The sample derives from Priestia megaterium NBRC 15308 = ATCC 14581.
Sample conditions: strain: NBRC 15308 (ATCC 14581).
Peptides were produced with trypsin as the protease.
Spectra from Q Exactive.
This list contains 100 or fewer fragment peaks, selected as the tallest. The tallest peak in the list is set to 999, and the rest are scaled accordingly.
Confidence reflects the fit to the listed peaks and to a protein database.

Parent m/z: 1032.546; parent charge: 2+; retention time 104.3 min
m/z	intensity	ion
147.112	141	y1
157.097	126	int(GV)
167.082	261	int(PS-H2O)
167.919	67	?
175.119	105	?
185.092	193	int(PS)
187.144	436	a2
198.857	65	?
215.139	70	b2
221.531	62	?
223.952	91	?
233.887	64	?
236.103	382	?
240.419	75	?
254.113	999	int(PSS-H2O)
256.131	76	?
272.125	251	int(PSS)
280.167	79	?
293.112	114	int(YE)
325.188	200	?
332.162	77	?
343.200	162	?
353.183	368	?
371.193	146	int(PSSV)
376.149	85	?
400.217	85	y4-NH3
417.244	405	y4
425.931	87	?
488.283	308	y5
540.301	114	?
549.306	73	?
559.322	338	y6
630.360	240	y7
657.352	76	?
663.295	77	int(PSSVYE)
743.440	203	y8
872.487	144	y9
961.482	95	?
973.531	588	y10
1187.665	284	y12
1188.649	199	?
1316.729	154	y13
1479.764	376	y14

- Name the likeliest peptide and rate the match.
    TLPSSVYETLTELAAANGVK, firm, 99%

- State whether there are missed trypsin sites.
  No site was missed.

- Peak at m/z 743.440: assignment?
  m/z 743.440: y8, the last 8 residues (LAAANGVK), charge 1+.